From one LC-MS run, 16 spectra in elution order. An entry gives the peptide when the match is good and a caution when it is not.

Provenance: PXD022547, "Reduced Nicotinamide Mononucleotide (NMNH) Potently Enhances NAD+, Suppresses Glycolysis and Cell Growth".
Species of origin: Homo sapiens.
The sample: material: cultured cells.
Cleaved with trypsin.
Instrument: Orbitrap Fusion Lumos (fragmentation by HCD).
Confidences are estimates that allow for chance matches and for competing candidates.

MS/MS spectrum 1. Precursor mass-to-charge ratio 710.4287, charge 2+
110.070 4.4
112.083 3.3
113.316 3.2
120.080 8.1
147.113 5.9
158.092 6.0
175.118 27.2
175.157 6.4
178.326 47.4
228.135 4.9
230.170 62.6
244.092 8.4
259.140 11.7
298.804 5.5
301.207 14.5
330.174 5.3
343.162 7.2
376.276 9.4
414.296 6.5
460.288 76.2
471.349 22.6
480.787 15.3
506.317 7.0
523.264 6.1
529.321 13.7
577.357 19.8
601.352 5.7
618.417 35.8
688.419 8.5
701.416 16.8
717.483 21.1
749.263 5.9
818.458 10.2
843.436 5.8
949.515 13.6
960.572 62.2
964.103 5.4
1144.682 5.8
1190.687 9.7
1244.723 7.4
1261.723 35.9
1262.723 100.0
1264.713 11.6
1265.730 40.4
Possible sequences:
  K[TMT6plex]LFVQDLATR - uncertain, 50%
  [TMT6plex]-KLFVQDLATR - outside chance, 25%
The doubt is over which residue is modified.
Neutral mass: 1418.843 Da
Explained peaks (best match):
460.288,y4+
230.170,intact tag
960.572,b6+
618.417,b3+
175.118,y1+
471.349,b2+
717.483,b4+
701.416,precursor-H2O++
480.787,b6++
949.515,y8+
259.140,y2-NH3+
244.092,int QD
120.080,Imm-F
343.162,int VQD
158.092,y1-NH3+
1144.682,b8+
330.174,y3-NH3+
228.135,int VQ

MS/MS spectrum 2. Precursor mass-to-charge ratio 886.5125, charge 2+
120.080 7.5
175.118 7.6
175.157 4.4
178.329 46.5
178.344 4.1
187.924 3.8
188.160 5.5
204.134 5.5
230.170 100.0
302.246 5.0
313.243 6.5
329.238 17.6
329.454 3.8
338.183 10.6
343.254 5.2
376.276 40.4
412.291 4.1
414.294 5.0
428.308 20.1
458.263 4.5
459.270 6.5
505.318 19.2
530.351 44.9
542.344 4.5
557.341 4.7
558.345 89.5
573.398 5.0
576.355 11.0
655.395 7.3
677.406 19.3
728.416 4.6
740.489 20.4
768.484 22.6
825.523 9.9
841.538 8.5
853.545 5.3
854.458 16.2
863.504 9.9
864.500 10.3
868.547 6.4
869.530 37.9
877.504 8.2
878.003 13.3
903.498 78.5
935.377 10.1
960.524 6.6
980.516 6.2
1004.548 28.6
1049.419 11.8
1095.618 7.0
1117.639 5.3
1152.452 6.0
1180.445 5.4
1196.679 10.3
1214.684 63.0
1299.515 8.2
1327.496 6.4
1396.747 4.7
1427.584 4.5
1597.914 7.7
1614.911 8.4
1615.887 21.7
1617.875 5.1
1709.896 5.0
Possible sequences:
  [TMT6plex]-QK[Lactyl]PITPETAEK[TMT6plex] - favoured, 75%
Neutral mass: 1771.010 Da
Explained peaks:
230.170,intact tag
558.345,b2+
903.498,y6+
1214.684,y9+
530.351,a2+
376.276,y1+
869.530,b5+
1004.548,y7+
768.484,b4+
740.489,a4+
677.406,y4+
505.318,y2+
878.003,precursor-NH3++
576.355,y3+
1196.679,b8+
841.538,a5+
877.504,precursor-H2O++
655.395,b3+
1095.618,b7+
1117.639,y8+
1396.747,b10+

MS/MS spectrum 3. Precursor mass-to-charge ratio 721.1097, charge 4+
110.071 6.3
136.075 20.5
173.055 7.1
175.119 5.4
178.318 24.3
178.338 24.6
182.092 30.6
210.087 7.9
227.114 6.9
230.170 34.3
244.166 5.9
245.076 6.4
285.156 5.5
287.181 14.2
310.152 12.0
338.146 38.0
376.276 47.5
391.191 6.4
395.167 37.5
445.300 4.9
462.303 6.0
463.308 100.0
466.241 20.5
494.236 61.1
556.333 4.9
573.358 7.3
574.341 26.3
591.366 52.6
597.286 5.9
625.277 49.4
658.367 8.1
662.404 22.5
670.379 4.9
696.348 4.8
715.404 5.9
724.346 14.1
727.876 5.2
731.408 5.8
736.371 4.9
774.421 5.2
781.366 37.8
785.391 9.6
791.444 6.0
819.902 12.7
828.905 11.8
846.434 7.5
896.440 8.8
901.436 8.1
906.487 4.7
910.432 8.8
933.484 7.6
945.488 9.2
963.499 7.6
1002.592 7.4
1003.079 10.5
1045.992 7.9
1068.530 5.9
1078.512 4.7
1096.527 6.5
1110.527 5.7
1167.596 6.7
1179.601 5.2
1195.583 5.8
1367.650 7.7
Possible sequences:
  [TMT6plex]-HQGVMVGMGQK[Lactyl]DSYVGDEAQSK[TMT6plex] - favoured, 70%
Neutral mass: 2880.410 Da
Explained peaks:
463.308,y2+
591.366,y3+
376.276,y1+
230.170,intact tag
574.341,y3-NH3+
662.404,y4+
136.075,Imm-Y
287.181,y3-H2O++
819.902,b13-H2O++
828.905,b13++
785.391,b12++
945.488,y7-H2O+
910.432,b14++
901.436,b14-H2O++
1045.992,b17++
963.499,y7+
573.358,y3-H2O+
173.055,int GD
245.076,int DE
110.071,Imm-H
791.444,y5+
1110.527,b18++
285.156,int QGV
727.876,b11++
774.421,y5-NH3+
445.300,y2-H2O+

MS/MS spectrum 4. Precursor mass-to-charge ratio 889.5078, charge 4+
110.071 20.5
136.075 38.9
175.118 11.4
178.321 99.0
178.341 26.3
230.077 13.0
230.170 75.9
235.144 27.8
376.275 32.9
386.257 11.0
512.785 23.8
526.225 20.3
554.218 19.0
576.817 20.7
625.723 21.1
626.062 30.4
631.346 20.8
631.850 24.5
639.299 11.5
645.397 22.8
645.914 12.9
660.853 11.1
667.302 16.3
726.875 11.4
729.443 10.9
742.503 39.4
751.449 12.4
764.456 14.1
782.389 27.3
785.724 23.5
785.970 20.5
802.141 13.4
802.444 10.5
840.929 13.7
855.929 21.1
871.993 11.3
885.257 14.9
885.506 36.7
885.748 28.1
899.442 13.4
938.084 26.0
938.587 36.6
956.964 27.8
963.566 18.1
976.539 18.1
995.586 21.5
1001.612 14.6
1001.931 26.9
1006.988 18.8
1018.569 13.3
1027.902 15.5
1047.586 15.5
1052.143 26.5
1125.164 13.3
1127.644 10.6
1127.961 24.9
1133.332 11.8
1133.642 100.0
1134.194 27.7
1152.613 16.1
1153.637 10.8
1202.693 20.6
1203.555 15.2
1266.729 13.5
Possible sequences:
  ASEEHLK[TMT6plex]QHYIDLK[TMT6plex]DRPFFPGLVK[TMT6plex] - probable, 90%
Chemical formula: C157[13C]12H263N38[15N]3O42; Neutral mass: 3554.002 Da
Explained peaks:
230.170,intact tag
742.503,y5+
136.075,Imm-Y
885.506,precursor-NH3++++ isotope
938.587,y12++ isotope
376.275,y1+
626.062,y12+++ isotope
1052.143,y14++
938.084,y12++
512.785,b7++
645.397,y9++
995.586,y13++
625.723,y12+++
576.817,b8++
110.071,Imm-H
526.225,a5+
554.218,b5+
963.566,y18+++
667.302,b6+
1152.613,b8+
885.257,precursor-NH3++++
840.929,b12++
1125.164,y15-NH3++
726.875,b10++

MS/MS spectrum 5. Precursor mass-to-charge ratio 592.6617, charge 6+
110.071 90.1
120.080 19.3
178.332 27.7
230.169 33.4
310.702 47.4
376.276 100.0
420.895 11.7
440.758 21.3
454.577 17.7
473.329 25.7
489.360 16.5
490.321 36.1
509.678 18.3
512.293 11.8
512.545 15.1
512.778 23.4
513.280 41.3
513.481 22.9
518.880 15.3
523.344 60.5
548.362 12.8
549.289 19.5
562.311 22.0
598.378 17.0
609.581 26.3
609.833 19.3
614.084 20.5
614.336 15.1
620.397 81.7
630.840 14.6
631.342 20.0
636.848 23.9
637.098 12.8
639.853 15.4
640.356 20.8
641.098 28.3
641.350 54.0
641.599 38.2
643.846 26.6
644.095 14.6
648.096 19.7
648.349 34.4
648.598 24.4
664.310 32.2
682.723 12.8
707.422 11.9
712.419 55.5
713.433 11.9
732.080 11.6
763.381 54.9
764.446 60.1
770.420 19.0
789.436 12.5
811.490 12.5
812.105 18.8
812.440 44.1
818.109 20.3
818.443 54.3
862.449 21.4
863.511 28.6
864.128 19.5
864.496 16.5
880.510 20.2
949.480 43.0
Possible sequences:
  [TMT6plex]-FIPHENGVHTIDVK[TMT6plex]FN[Deamidated]GSHVVGSPFK[TMT6plex] - favoured, 75%
Neutral mass: 3549.927 Da
Explained peaks:
376.276,y1+
110.071,Imm-H
620.397,y3+
523.344,y2+
764.446,y5+
818.443,b18+++ isotope
310.702,y3++
490.321,b2+
230.169,intact tag
863.511,y6+
512.778,b7++
562.311,b8++
818.109,b18+++
631.342,b9++ isotope
120.080,Imm-F
454.577,b10+++
630.840,b9++
682.723,b14+++
707.422,y4+
420.895,b9+++

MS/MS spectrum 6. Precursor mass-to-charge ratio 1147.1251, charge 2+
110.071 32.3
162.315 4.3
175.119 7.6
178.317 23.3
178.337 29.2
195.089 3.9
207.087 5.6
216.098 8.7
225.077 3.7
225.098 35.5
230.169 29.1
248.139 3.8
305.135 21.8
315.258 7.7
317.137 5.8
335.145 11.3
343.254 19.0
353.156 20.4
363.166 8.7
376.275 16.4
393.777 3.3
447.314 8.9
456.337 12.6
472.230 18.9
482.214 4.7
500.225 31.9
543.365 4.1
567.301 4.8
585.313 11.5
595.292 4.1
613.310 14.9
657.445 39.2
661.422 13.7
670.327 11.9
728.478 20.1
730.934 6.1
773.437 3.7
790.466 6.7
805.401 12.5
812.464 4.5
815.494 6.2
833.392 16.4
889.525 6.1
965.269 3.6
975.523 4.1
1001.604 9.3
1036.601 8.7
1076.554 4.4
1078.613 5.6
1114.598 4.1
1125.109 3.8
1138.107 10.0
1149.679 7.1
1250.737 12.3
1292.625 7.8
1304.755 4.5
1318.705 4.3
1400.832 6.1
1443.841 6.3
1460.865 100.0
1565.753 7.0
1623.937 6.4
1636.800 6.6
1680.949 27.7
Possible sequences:
  HSQFIGYPITLFVEK[TMT6plex]ER - secure, 99%
Chemical formula: C105[13C]4H166N25[15N]O28; Neutral mass: 2292.236 Da
Explained peaks:
1460.865,y10+
225.098,b2+
110.071,Imm-H
500.225,b4+
230.169,intact tag
1680.949,y12+
353.156,b3+
472.230,a4+
833.392,b7+
613.310,b5+
661.422,y3+
805.401,a7+
1250.737,y8+
670.327,b6+
585.313,a5+
335.145,b3-H2O+
1138.107,precursor-H2O++
216.098,int SQ
363.166,int SQF
1036.601,y6+
175.119,y1+
1149.679,y7+
790.466,y4+
1623.937,y11+
1443.841,y10-NH3+
730.934,y10++
889.525,y5+
207.087,b2-H2O+
1078.613,y16++
482.214,b4-H2O+
812.464,y11++
595.292,b5-H2O+
773.437,y4-NH3+

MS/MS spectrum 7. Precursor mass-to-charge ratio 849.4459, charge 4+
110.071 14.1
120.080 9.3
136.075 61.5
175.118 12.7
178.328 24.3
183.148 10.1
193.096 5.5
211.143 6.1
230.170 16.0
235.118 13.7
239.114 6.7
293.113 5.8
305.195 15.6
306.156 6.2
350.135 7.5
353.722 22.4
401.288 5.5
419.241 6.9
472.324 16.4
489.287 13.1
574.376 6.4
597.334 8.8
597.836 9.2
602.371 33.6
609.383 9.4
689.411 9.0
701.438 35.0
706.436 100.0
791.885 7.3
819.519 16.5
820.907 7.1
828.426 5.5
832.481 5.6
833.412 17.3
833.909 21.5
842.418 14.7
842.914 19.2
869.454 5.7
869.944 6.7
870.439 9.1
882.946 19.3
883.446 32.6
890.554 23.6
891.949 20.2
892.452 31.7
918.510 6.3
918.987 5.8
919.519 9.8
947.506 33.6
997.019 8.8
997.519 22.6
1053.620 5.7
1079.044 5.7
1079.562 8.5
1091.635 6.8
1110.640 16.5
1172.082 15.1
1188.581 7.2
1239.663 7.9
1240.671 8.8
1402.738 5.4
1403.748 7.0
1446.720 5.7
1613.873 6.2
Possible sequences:
  [TMT6plex]-TTGIVMDSGD[Dehydrated]GVTHTVPIYEGYALPHAILR - uncertain, 55%
  [TMT6plex]-TTGIVMDS[Dehydrated]GDGVTHTVPIYEGYALPHAILR - outside chance, 20%
  [TMT6plex]-TTGIVMDSGDGVT[Dehydrated]HTVPIYEGYALPHAILR - outside chance, 5%
The doubt is over which residue is modified.
Neutral mass: 3393.754 Da
Explained peaks (best match):
706.436,y6+
136.075,Imm-Y
701.438,b5+
947.506,b7+
602.371,b4+
883.446,b16-H2O++ isotope
892.452,b16++ isotope
890.554,y8+
353.722,y6++
833.909,b15-H2O++ isotope
891.949,b16++
882.946,b16-H2O++
842.914,b15++ isotope
833.412,b15-H2O++
1110.640,y10+
819.519,y7+
472.324,y4+
230.170,intact tag
305.195,y5++
842.418,b15++
110.071,Imm-H
235.118,int PH
489.287,b3+
175.118,y1+
183.148,int PI-CO
609.383,y5+
689.411,y6-NH3+
997.019,b18++
350.135,int YEG
791.885,b14++
1188.581,b10+
1403.748,y12+ isotope
419.241,int ALPH
239.114,int TH
574.376,a4+
306.156,int PHA
211.143,int PI
293.113,int YE
1053.620,y9+
832.481,b6+
401.288,y3+
1402.738,y12+

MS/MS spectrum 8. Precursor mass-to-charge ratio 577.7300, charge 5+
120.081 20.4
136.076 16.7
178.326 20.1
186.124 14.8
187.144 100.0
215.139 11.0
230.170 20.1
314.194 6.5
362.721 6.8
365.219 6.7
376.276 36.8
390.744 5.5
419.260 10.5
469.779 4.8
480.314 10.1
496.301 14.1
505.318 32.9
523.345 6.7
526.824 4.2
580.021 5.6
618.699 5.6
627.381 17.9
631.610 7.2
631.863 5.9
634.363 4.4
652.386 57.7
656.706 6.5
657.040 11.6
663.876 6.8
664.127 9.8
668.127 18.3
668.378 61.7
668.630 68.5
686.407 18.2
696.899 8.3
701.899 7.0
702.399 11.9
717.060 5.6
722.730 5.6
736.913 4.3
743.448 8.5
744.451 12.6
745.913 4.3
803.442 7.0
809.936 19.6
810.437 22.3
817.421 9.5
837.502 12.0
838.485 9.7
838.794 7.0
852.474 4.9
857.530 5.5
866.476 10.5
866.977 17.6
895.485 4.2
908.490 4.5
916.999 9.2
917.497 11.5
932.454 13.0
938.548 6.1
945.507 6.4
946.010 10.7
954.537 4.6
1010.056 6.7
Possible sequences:
  LAGSLVTQAPISARAGPVYSHTLAFK[TMT6plex] - uncertain, 55%
Neutral mass: 2883.614 Da
Explained peaks:
376.276,y1+
120.081,Imm-F
230.170,intact tag
136.076,Imm-Y
917.497,y15++
838.485,y13++
523.345,y2+
938.548,b10+
908.490,y15-H2O++

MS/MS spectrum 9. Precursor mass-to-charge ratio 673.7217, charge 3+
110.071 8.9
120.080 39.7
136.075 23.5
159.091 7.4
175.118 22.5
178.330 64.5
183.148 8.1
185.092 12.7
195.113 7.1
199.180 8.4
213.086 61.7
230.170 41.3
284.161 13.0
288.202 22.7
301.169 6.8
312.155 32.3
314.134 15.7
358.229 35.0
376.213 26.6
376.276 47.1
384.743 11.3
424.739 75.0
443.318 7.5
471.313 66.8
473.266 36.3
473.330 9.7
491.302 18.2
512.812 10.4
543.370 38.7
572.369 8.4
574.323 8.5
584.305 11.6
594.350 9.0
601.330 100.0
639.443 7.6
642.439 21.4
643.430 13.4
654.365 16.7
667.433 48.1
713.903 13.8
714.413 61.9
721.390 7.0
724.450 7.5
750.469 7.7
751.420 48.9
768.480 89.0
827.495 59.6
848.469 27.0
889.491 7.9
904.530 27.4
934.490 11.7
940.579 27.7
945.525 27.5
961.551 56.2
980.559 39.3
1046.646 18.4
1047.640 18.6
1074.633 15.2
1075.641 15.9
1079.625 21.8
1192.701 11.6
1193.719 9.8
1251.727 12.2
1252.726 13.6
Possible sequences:
  [TMT6plex]-LK[Lactyl]VFDGIPPPYDK[TMT6plex] - favoured, 75%
Neutral mass: 2018.143 Da
Explained peaks:
424.739,y5++
961.551,b6+
751.420,y4+
376.276,y1+
230.170,intact tag
120.080,Imm-F
543.370,b2+
473.266,y6++
945.525,y6+
904.530,b5+
848.469,y5+
376.213,y4++
136.075,Imm-Y
642.439,b3+
1047.640,a7+ isotope
1046.646,a7+
491.302,y2+
654.365,y3+
1075.641,b7+ isotope
1074.633,b7+
1252.726,b9-NH3+ isotope
1251.727,b9-NH3+

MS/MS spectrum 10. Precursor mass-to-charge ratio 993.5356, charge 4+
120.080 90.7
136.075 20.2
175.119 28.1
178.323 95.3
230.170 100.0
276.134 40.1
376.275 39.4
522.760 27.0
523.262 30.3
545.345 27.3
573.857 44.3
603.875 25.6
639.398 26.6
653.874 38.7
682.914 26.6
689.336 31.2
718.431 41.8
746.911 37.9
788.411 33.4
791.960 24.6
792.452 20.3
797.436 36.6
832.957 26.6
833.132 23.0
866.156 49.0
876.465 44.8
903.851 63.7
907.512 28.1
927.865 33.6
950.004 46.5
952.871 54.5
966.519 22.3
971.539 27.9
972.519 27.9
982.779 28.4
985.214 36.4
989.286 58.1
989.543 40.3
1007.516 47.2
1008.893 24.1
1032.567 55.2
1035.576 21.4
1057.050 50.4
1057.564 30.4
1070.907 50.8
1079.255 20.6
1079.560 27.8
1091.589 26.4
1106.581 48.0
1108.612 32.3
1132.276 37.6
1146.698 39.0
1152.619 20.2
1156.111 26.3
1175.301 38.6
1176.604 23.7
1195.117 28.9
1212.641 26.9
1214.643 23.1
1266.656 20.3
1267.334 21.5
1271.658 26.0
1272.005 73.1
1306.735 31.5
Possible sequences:
  [TMT6plex]-TIYEK[TMT6plex]LASAFTEEQAVLYNQRVEEISPNIR via the M+1 peak - uncertain, 50%
  [TMT6plex]-TIYEK[TMT6plex]LASAFTEEQAVLYNQRVEEISPN[Deamidated]IR - outside chance, 10%
  [TMT6plex]-TIYEK[TMT6plex]LASAFTEEQAVLYN[Deamidated]QRVEEISPNIR - outside chance, 10%
Deamidation and a 13C precursor both add about 1 Da.
Neutral mass: 3970.113 Da (M+1 peak)
Explained peaks (best match):
230.170,intact tag
120.080,Imm-F
718.431,b9++
175.119,y1+
971.539,b13++
1079.560,y18++
639.398,b7++
682.914,b8++
603.875,b6++
791.960,b10++
1035.576,b14++
136.075,Imm-Y

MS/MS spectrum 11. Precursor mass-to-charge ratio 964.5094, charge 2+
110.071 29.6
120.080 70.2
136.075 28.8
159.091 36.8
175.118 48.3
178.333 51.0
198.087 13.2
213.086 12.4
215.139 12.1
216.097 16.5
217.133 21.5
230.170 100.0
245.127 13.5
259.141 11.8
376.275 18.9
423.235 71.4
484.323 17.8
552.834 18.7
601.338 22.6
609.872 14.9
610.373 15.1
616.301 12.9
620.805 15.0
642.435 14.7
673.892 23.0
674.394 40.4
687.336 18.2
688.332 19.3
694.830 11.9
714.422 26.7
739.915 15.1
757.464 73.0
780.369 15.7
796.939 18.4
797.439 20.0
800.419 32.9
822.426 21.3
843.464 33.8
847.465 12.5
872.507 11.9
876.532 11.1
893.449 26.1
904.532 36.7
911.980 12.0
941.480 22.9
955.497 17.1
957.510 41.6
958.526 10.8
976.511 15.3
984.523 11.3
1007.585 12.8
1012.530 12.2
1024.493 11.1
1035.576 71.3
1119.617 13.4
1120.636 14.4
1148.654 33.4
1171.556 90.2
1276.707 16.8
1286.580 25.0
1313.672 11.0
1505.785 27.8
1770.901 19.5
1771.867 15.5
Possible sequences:
  [TMT6plex]-VIK[Lactyl]DFMIQGGDFTR - favoured, 75%
Neutral mass: 1927.004 Da
Explained peaks:
230.170,intact tag
1171.556,y10+
757.464,b4+
423.235,y3+
1035.576,b6+
120.080,Imm-F
175.118,y1+
904.532,b5+
1148.654,b7+
1505.785,b11+
893.449,y8+
1286.580,y11+
955.497,precursor-H2O++
1276.707,b8+
780.369,y7+
642.435,b3+
1007.585,a6+
259.141,y2-NH3+
876.532,a5+
1024.493,y9+

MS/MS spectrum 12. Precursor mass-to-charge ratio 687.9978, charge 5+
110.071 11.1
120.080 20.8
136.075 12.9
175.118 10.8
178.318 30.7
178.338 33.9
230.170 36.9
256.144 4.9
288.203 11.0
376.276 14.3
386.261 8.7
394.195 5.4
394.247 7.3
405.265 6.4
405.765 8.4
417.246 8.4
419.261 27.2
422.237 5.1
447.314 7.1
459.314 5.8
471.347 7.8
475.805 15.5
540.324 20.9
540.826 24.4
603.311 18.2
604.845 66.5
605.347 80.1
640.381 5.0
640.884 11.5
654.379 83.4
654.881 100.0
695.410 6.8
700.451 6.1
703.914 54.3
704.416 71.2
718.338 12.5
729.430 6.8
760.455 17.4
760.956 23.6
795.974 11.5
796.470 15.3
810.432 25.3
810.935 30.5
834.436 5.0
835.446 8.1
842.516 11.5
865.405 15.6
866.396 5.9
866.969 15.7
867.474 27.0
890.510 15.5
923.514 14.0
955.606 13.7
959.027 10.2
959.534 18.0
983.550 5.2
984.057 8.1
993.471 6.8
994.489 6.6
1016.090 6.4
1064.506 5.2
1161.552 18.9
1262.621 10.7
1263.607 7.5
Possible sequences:
  [TMT6plex]-KALTGHLEEVVLALLK[TMT6plex]TPAQFDADELR - probable, 85%
  K[TMT6plex]ALTGHLEEVVLALLK[TMT6plex]TPAQFDADELR - outside chance, 10%
The doubt is over which residue is modified.
Chemical formula: C150[13C]8H261N37[15N]2O45; Neutral mass: 3434.953 Da
Explained peaks (best match):
654.881,b10++ isotope
654.379,b10++
605.347,b9++ isotope
704.416,b11++ isotope
604.845,b9++
703.914,b11++
230.170,intact tag
810.935,y12++ isotope
419.261,b6++
867.474,y13++ isotope
810.432,y12++
540.826,b8++ isotope
760.956,b12++ isotope
540.324,b8++
120.080,Imm-F
1161.552,y10+
603.311,y5+
959.534,y15++ isotope
760.455,b12++
866.969,y13++
865.405,y7+
475.805,b7++
796.470,b13++ isotope
923.514,y14++
718.338,y6+
795.974,b13++
110.071,Imm-H
288.203,y2+
175.118,y1+
959.027,y15++
417.246,y3+
471.347,int LK[TMT6plex]
993.471,y8+
700.451,b5+
459.314,int K[TMT6plex]T
1064.506,y9+

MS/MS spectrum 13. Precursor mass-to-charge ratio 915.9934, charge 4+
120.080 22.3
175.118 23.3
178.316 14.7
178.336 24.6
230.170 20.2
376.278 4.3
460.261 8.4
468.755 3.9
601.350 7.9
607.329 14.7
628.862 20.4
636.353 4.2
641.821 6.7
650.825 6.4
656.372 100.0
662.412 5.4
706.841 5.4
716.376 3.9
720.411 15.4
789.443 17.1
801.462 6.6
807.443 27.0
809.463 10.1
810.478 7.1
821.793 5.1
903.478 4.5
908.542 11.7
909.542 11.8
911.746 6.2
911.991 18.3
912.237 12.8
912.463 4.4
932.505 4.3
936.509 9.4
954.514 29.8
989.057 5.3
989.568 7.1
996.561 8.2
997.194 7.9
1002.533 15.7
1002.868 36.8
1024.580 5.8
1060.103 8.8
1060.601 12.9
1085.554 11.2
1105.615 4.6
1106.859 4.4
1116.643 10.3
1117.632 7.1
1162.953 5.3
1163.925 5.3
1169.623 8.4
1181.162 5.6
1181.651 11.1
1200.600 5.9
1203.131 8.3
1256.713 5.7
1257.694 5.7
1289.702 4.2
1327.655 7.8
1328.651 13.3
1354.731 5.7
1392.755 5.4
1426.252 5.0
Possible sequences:
  [TMT6plex]-TEFLSFMNTELAAFTK[TMT6plex]N[Deamidated]QK[TMT6plex]DPGVLDR - secure, 98%
Chemical formula: C156[13C]12H265N36[15N]3O49S; Neutral mass: 3659.944 Da
Explained peaks:
656.372,y6+
1002.868,b20+++ isotope
954.514,b6+
807.443,b5+
175.118,y1+
120.080,Imm-F
628.862,y9++
230.170,intact tag
911.991,precursor-NH3++++ isotope
789.443,b5-H2O+
1002.533,b20+++
720.411,b4+
607.329,b3+
1060.601,y15++ isotope
912.237,precursor-NH3++++ 2nd isotope
1085.554,b7+
1116.643,y16++
936.509,b6-H2O+
1060.103,y15++
460.261,b2+
1203.131,b17++
601.350,int K[TMT6plex]N[Deamidated]Q
911.746,precursor-NH3++++
1024.580,y14++
1256.713,y9+
1181.162,y17++
1162.953,b25+++
989.057,y13++
716.376,int N[Deamidated]QK[TMT6plex]D

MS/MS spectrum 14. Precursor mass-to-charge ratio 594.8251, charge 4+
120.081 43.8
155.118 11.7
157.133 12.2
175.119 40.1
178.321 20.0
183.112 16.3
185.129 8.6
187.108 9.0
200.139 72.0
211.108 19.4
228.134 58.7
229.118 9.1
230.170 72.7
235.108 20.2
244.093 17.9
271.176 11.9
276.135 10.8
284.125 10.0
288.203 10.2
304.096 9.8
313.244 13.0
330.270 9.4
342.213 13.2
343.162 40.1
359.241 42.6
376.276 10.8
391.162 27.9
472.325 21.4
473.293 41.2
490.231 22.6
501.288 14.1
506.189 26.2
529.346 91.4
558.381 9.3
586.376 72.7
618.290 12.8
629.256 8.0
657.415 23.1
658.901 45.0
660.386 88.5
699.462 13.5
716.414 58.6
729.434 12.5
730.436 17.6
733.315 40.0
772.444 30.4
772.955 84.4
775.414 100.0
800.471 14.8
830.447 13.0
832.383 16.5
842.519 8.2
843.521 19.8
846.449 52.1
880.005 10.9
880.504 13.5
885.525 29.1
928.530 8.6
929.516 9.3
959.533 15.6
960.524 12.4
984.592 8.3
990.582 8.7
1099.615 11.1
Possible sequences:
  NLDFQDVLDK[TMT6plex]LADMGIAIR - secure, 99%
Chemical formula: C102[13C]4H175N26[15N]O32S; Neutral mass: 2375.271 Da
Explained peaks:
775.414,y7+
529.346,y5+
660.386,y6+
772.955,y12++
230.170,intact tag
586.376,int LDK[TMT6plex]
200.139,a2+
228.134,b2+
716.414,y11++
846.449,y8+
658.901,y10++
120.081,Imm-F
359.241,y3+
473.293,int DK[TMT6plex]
175.119,y1+
343.162,b3+
733.315,b6+
391.162,int DFQ
506.189,int DFQD
657.415,int DK[TMT6plex]LA
490.231,b4+
472.325,y4+
211.108,b2-NH3+
244.093,int QD
832.383,b7+
959.533,y9+
880.504,y14++ isotope
699.462,int LDK[TMT6plex]L
342.213,y3-NH3+
618.290,b5+
157.133,int LA-CO
271.176,y2-NH3+
880.005,y14++
276.135,int FQ
288.203,y2+
304.096,int DMG
229.118,int LD
185.129,int LA

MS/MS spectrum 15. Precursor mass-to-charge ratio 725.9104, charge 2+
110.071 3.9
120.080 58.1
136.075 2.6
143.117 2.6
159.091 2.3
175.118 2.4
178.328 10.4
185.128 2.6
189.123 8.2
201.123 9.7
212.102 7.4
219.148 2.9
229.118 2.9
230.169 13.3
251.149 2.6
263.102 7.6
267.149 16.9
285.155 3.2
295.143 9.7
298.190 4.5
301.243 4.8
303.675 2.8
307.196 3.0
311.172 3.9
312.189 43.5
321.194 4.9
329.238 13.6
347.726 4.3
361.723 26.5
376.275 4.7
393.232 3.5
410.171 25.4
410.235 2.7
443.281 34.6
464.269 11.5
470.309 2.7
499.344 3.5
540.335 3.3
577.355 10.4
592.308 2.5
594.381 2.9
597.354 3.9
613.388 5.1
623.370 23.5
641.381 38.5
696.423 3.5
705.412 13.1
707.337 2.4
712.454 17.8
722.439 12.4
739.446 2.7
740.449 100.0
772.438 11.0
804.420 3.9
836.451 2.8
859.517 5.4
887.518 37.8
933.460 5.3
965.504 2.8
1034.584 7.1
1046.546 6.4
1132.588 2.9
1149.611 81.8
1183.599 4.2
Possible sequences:
  [TMT6plex]-VNPTVFFDIAV - secure, 99%
Chemical formula: C67[13C]4H108N13[15N]O18; Neutral mass: 1449.806 Da
Explained peaks:
740.449,b5+
1149.611,b8+
120.080,Imm-F
641.381,b4+
887.518,b6+
443.281,b2+
410.171,int FFD
623.370,b4-H2O+
712.454,a5+
267.149,int FF-CO
329.238,b1+
230.169,intact tag
722.439,b5-H2O+
295.143,int FF
201.123,int TV
189.123,y2+
263.102,int FD
212.102,int NP
1034.584,b7+
859.517,a6+
613.388,a4+
301.243,a1+
540.335,b3+
229.118,int DI
1132.588,b8-NH3+
185.128,int IA
592.308,int PTVFF
707.337,int PTVFFD

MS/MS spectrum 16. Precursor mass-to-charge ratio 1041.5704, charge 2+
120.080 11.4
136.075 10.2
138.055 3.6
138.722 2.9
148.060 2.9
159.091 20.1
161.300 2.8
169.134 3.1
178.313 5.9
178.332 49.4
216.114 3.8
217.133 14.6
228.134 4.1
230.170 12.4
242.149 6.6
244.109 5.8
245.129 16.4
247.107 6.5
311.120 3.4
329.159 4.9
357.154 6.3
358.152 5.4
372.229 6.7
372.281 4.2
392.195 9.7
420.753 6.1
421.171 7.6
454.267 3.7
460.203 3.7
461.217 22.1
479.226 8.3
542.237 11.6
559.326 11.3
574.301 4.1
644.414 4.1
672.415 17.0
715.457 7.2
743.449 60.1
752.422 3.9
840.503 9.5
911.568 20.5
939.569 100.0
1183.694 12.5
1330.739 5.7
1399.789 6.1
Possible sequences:
  [TMT6plex]-EK[Lactyl]LAPVPFFSLLQYE - favoured, 75%
Neutral mass: 2081.126 Da
Explained peaks:
939.569,b6+
743.449,b4+
911.568,a6+
672.415,b3+
245.129,int PF
217.133,int PF-CO
1183.694,b8+
230.170,intact tag
120.080,Imm-F
559.326,b2+
136.075,Imm-Y
392.195,int PFF
840.503,b5+
479.226,int PFFS
421.171,y3-H2O+
715.457,a4+
242.149,int LQ
1399.789,b10-H2O+
1330.739,b9+
644.414,a3+
311.120,y2+
148.060,y1+